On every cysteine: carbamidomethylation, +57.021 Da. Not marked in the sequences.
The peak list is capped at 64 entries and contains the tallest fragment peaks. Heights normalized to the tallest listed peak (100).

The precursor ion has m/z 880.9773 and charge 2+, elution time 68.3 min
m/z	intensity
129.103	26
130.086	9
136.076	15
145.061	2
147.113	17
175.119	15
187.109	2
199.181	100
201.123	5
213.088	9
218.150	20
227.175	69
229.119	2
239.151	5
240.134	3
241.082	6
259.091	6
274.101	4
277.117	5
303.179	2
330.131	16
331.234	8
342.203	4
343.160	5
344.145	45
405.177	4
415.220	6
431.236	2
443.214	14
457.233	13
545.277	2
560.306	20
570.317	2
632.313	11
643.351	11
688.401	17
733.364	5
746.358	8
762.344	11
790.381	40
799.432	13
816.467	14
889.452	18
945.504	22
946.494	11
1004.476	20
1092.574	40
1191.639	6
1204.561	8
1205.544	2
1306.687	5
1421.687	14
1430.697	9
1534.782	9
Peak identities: 147.11 [y1 +K], 218.15 [y2 +A], 331.23 [y3 +I], 560.31 [y5 +ND], 688.40 [y6 +K], 816.47 [y7 +Q], 1092.57 [y9 +FE], 1191.64 [y10 +V], 1306.69 [y11 +D], 1421.69 [y12 +D], 1534.78 [y13 +L], 227.18 [b2 +LL], 570.32 [b5 +LDD], 945.50 [b8 +VFE], 1430.70 [b12], 129.10 [y1-H2O], 130.09 [y1-NH3], 201.12 [y2-NH3], 799.43 [y7-NH3], 199.18 [a2], 229.12 [internal-LD], 277.12 [internal-FE], 330.13 [internal-DDV], 342.20 [internal-LLD], 343.16 [internal-NDI], 344.15 [internal-LDD], 405.18 [internal-FEQ], 443.21 [internal-LDDV], 457.23 [internal-LLDD]
Best candidate: LLLDDVFEQKNDIAK (high, 99%)
Precursor mass error: +2.5 ppm
Share of listed intensity explained: 70%
Cleavages seen: 11 of 14
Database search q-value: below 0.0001
Order taken from the database: F7-E8, N11-D12

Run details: Species of origin: Arabidopsis thaliana. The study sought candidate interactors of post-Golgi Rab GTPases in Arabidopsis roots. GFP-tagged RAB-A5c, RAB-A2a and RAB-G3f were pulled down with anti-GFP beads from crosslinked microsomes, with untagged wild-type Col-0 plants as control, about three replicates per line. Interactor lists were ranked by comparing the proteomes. Sample details: strain: Col-0; material: roots; treatment: naphthyl acetic acid; dose: 5 µM; time: 3 days after treatment (17 days growth); medium: 0.3x Murashige and Skoog, 1% sucrose, liquid; extract: anti-GFP co-immunoprecipitation of crosslinked microsomes. Proteolysis: trypsin. Instrument: Q Exactive.